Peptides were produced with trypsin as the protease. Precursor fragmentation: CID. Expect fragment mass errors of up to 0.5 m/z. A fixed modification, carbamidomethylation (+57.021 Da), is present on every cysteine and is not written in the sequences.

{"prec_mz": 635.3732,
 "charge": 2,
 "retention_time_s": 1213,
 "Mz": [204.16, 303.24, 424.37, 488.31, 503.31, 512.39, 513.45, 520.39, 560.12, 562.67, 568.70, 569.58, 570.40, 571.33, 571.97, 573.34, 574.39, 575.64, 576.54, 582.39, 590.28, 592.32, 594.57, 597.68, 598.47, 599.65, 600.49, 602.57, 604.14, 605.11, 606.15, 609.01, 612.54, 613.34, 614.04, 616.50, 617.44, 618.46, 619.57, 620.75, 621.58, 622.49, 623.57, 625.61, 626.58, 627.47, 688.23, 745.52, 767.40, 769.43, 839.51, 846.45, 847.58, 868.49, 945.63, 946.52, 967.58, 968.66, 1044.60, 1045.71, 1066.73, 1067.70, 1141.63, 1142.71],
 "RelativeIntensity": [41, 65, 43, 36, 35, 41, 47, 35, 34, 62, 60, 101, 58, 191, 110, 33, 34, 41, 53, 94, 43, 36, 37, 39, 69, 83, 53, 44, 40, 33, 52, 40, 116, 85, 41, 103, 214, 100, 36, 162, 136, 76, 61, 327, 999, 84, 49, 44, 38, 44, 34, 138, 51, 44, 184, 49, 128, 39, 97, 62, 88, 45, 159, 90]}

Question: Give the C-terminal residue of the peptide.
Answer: Lysine, i.e. K.

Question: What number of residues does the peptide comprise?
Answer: Its length is 12 residues.

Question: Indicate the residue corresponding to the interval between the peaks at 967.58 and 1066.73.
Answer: The peaks are 99.15 apart, matching valine (V) with residue mass 99.07.

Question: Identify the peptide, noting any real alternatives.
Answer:
1) KPVVTDEVVVGK, 0.99

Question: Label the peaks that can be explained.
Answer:
y2+	204.16
y3+	303.24
y7+	745.52
y8+	846.45
y9+	945.63
y10+	1044.60
y11+	1141.63
y11++	571.33
b4+	424.37
b7+	769.43
b8+	868.49
b9+	967.58
b10+	1066.73
prec-H2O++	626.58
y8+ M+1	847.58
y9+ M+1	946.52
b9+ M+1	968.66
y10+ M+1	1045.71
b10+ M+1	1067.70
y11+ M+1	1142.71

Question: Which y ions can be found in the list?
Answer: y2, y3, y7, y8, y9, y10 and y11.

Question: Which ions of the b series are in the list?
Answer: b4, b7, b8, b9 and b10.

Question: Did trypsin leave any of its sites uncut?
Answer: No, none.